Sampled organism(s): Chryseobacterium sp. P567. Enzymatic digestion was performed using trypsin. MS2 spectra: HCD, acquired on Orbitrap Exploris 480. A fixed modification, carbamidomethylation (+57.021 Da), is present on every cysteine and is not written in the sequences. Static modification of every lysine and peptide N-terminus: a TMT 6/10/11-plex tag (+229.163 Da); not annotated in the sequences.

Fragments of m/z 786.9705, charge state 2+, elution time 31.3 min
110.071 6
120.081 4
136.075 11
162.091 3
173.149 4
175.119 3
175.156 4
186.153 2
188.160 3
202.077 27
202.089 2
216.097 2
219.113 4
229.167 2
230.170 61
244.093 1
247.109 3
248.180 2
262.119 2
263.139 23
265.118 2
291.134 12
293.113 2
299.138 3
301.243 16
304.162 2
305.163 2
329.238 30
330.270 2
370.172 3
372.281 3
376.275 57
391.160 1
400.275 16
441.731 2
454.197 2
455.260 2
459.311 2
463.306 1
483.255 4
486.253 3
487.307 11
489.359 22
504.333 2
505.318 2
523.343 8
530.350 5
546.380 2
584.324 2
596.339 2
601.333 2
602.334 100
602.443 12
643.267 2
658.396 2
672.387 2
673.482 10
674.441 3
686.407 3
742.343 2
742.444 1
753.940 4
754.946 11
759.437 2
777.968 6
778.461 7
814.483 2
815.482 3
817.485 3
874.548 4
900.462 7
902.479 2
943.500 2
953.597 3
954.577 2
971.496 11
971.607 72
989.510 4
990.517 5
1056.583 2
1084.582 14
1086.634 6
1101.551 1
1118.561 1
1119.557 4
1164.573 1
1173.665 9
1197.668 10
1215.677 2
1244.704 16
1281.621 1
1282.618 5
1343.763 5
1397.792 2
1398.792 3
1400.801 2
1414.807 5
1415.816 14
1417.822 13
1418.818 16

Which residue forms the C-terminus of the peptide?
It is lysine (K).

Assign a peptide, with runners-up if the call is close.
VASDPSNALIK 0.99

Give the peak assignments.
m/z 230.170: cleaved tag
m/z 301.243: a1
m/z 329.238: b1
m/z 370.172: internal PSNA
m/z 372.281: a2
m/z 376.275: y1
m/z 400.275: b2
m/z 459.311: a3
m/z 483.255: internal PSNAL
m/z 487.307: b3
m/z 489.359: y2
m/z 584.324: b4-H2O
m/z 596.339: internal PSNALI
m/z 602.334: b4
m/z 602.443: y3
m/z 673.482: y4
m/z 777.968: prec-H2O++
m/z 778.461: prec-NH3++
m/z 874.548: y6
m/z 900.462: b7
m/z 943.500: a8
m/z 953.597: y7-H2O
m/z 954.577: y7-NH3
m/z 971.496: b8
m/z 971.607: y7
m/z 1056.583: a9
m/z 1084.582: b9
m/z 1086.634: y8
m/z 1173.665: y9
m/z 1197.668: b10
m/z 1244.704: y10

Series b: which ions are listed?
b1, b2, b3, b4, b7, b8, b9 and b10.

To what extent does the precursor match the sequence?
We calculate m/z 786.9717, so the error is -1.5 ppm.

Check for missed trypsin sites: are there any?
None present.